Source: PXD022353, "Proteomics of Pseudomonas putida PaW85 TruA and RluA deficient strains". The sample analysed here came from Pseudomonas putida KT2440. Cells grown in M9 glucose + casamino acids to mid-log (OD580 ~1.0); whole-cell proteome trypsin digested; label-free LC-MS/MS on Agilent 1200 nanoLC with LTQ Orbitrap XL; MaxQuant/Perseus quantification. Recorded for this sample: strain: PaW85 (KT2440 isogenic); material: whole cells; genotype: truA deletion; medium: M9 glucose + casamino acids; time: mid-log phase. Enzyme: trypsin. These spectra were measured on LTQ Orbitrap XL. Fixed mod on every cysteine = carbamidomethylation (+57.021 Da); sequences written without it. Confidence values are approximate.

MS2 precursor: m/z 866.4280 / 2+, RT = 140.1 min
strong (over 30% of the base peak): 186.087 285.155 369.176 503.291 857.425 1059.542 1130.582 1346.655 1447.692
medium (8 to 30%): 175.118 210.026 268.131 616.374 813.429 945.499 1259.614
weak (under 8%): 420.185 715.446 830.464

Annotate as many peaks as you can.
p-H2O²⁺ at 857.425; y13 at 1447.692; y10 at 1130.582; b3 at 285.155; y12 at 1346.655; y9 at 1059.542; y4 at 503.291; b4-NH3 at 369.176; b2 at 186.087; y11 at 1259.614; y5 at 616.374; y1 at 175.118; b3-NH3 at 268.131; y8 at 945.499; y6 at 715.446; y7 at 830.464

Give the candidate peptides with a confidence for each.
QGVTSEANDDVLSQLR
P(correct): 99%

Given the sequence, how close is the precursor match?
The error is -1.2 ppm, given a calculated m/z of 866.4290.

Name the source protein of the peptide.
Membrane protein (PP_0707, Q88PZ1), residues 64 to 79.

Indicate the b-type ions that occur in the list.
b2 and b3.